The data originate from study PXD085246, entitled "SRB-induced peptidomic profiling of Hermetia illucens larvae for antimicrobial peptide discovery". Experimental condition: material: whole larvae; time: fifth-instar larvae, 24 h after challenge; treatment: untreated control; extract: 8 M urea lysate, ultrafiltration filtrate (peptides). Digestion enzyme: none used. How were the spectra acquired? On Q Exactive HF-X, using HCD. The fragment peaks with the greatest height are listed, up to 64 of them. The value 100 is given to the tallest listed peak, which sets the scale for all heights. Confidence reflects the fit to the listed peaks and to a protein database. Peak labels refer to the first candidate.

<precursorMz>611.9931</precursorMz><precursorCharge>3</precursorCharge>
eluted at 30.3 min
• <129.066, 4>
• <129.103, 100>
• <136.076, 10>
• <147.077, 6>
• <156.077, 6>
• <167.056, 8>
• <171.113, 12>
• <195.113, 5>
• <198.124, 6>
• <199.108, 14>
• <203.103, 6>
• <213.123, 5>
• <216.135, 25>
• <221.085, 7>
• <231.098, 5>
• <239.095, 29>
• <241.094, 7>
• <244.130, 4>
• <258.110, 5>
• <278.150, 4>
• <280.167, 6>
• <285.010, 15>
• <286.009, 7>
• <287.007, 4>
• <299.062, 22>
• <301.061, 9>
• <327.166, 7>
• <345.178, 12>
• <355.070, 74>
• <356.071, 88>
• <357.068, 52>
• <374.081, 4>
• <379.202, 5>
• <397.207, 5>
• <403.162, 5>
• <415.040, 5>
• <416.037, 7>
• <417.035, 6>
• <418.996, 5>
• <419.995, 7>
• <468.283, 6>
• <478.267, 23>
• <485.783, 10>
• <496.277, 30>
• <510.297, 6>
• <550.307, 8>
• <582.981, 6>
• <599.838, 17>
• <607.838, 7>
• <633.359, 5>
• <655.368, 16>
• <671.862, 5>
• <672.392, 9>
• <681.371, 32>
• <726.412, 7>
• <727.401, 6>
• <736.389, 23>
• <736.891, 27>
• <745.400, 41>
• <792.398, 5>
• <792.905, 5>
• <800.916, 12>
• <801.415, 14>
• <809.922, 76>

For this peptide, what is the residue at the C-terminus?
F (phenylalanine).

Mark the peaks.
y5 672.392
y8^2 485.783
y9^2 550.307
y10^2 599.838
y11^2 681.371
y12^2 745.400
y13^2 809.922
y14^3 582.981
b2 216.135
b3 345.178
y5-NH3 655.368
y6-NH3 726.412
y12-H2O^2 736.389
y12-NH3^2 736.891
y13-H2O^2 800.916
y13-NH3^2 801.415
b2-H2O 198.124
b2-NH3 199.108
b3-H2O 327.166
imm(Y) 136.076

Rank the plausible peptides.
1) SKEQYVEQVAPPRRF - near certain